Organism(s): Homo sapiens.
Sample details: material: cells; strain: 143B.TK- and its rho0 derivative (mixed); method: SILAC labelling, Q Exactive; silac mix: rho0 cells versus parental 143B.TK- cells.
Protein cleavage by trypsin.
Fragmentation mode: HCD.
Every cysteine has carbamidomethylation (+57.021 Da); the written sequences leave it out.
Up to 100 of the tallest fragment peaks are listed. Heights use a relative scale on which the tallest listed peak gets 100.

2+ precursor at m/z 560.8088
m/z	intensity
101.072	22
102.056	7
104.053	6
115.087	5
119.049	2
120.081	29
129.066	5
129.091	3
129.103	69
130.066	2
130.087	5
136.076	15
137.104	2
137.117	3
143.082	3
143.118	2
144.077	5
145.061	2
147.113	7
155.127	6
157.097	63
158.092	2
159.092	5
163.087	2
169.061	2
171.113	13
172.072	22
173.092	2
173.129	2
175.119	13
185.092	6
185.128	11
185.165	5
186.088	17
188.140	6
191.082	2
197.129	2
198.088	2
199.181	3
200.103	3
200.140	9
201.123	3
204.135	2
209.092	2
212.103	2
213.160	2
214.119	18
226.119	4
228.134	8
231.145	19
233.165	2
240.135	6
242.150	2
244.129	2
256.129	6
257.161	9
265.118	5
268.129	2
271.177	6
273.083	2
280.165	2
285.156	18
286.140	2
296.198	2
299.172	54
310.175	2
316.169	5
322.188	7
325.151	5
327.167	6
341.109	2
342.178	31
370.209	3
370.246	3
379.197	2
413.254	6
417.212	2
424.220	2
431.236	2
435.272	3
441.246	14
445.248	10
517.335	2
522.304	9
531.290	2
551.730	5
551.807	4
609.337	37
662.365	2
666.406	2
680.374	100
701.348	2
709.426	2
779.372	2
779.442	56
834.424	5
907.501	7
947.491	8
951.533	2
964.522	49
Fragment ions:
m/z 680.37: y6
m/z 129.10: a1
m/z 157.10: b1
m/z 779.44: y7
m/z 299.17: QVA internal
m/z 964.52: y9
m/z 609.34: y5
m/z 342.18: b3
m/z 120.08: immonium F
m/z 101.07: immonium Q
m/z 285.16: GQV internal
m/z 214.12: b2
m/z 186.09: GQ internal
m/z 441.25: b4
m/z 175.12: y1
m/z 171.11: VA internal
m/z 445.25: y8-H2O²⁺
m/z 522.30: y4
m/z 200.14: QV-CO internal
m/z 947.49: y9-NH3
m/z 228.13: QV internal
m/z 322.19: y2
m/z 907.50: y8
m/z 413.25: a4
m/z 325.15: b3-NH3
m/z 551.81: precursor-H2O²⁺
m/z 435.27: y3
m/z 201.12: SL internal
m/z 173.13: SL-CO internal
m/z 143.12: VA-CO internal
m/z 424.22: b4-NH3
m/z 662.37: y6-H2O
m/z 158.09: y1-NH3
Putative peptide: (carb)-LGQVASSLFR (prob. 0.99)
Modifications: carbamylation on the N-terminus
Chemical formula: C49H81N15O15
Matched intensity: 71%
Bonds covered: 9 of 9
From protein: RNA-binding protein 34 (RBM34, P42696)
Position in protein: 35-44
Organism: Homo sapiens
Precursor neutral mass: 1119.603 Da
Residues whose order the peaks leave open: none